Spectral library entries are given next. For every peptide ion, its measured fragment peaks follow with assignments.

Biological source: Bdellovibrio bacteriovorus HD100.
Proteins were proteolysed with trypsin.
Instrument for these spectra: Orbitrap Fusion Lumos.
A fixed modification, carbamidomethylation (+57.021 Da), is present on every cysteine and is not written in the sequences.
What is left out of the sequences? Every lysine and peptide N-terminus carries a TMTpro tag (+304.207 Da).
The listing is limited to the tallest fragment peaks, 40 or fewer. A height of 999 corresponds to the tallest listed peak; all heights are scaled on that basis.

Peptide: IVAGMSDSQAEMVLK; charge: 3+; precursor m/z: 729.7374
201.086:81 "int(AE)";
216.097:117 "int(SQ)";
226.822:235;
230.170:54;
272.087:82;
274.690:55;
305.215:76 "cleaved tag";
323.218:55;
329.145:59 "int(QAE)";
388.737:205;
390.304:75 "a1";
400.146:55;
418.299:250 "b1";
432.252:131;
451.320:899 "y1";
480.759:60;
517.366:342 "b2";
524.276:114;
532.788:85;
533.283:166;
548.370:103;
564.404:999 "y2";
588.305:131;
588.403:306 "b3";
624.323:60;
625.904:54;
632.829:351;
645.425:632 "b4";
663.471:362 "y3";
705.435:60;
748.472:85 "a5";
776.464:519 "b5";
794.514:203 "y4";
863.497:165 "b6";
923.556:116 "y5";
978.522:246 "b7";
1015.560:55;
1047.546:60 "b8-H2O";
1065.558:130 "b8";
1193.617:60 "b9"
Conf.: 99%

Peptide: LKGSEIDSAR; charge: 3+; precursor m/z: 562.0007
226.813:214;
226.829:274;
230.170:176;
305.215:96 "cleaved tag";
333.188:999 "y3";
390.303:75 "a1";
418.297:136 "b1";
448.214:53 "y4";
497.831:77 "b4 2+";
505.810:152;
548.356:59;
618.894:83 "b6 2+";
630.367:133;
633.850:146 "y9 2+";
644.362:155;
676.407:364 "b7 2+";
679.881:109;
690.394:123;
727.917:156;
761.930:858;
763.433:821;
763.935:935;
834.393:217 "y8";
888.492:100;
1191.669:55;
1192.669:73;
1195.687:59;
1196.688:89;
1290.688:64;
1297.702:53;
1299.713:52;
1361.711:389;
1363.709:191;
1365.715:355;
1367.738:303;
1369.746:225;
1371.746:302;
1373.749:363;
1375.746:259;
1403.752:60
Conf.: 99%

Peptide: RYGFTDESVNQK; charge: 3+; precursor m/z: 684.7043
226.815:247;
226.831:166;
230.170:216;
305.214:232 "cleaved tag";
359.027:172;
388.288:217;
451.320:802 "y1";
522.775:999 "b6 2+";
562.352:189 "y2-NH3";
573.297:175;
579.378:319 "y2";
587.296:421 "b7 2+";
616.814:328;
630.813:755 "b8 2+";
666.350:279;
679.031:344 "precursor-NH3 3+";
693.422:630 "y3";
737.368:296 "b10 2+";
801.895:191;
879.519:138 "y5";
938.977:257;
945.986:454;
946.485:627;
1008.564:187 "y6";
1044.542:428 "b6";
1173.579:161 "b7";
1207.648:692;
1210.652:187;
1211.654:434;
1213.661:590;
1232.623:154 "a8";
1260.623:267 "b8";
1331.690:233;
1332.691:236;
1360.689:157;
1473.724:155 "b10";
1474.725:159 "b10 iso1";
1730.833:184;
1733.833:145;
1741.857:133
Conf.: 99%